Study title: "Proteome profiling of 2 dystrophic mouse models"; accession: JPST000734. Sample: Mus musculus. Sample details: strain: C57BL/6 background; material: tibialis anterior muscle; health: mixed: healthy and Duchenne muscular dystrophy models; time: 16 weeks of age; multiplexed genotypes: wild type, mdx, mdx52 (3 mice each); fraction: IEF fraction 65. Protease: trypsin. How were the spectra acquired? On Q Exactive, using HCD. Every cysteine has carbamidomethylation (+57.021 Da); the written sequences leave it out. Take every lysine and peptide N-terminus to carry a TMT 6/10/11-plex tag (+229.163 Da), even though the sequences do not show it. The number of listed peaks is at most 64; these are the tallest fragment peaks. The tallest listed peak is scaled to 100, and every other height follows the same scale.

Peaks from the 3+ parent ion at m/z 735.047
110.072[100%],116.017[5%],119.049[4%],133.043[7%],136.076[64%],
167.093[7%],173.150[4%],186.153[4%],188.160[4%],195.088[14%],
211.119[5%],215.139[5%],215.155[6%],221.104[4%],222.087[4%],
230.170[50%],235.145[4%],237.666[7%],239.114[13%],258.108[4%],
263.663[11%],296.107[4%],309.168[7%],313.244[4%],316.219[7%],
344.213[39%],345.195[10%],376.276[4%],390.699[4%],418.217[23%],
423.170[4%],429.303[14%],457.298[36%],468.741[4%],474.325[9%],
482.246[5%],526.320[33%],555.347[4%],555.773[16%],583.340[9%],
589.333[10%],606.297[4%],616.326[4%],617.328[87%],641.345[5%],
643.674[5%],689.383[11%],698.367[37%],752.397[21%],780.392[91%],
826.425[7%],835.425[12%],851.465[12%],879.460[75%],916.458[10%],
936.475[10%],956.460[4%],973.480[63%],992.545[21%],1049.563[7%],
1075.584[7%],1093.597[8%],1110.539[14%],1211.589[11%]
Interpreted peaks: 916.458 [y6], 973.480 [y7 +G], 1110.539 [y8 +H], 555.773 [y8^2], 1211.589 [y9 +T], 606.297 [y9^2], 344.213 [b1 +N], 457.298 [b2 +I], 617.328 [b3 +C], 780.392 [b4 +Y], 879.460 [b5 +V], 992.545 [b6 +I], 1093.597 [b7 +T], 258.108 [y2-18], 956.460 [y7-17], 1075.584 [b7-18], 316.219 [a1], 429.303 [a2], 589.333 [a3], 752.397 [a4], 851.465 [a5], 167.093 [HG-28 internal], 195.088 [HG internal], 211.119 [TH-28 internal], 215.139 [IT internal], 221.104 [TH-18 internal], 239.114 [TH internal], 423.170 [CYV internal], 526.320 [D(-18.01)AK internal], 583.340 [GD(-18.01)AK internal], 641.345 [D(-18.01)AKD internal], 110.072 [imm(H)], 133.043 [imm(C(cam))], 136.076 [imm(Y)], 230.170 [whole tag]
Peptide call: NICYVITHGD(-18.01)AKDQE 40% or NICYVITHGDAKD(-18.01)QE 40% or none of these 20%
The doubt is over which residue is modified.
Precursor neutral mass: 2202.119 Da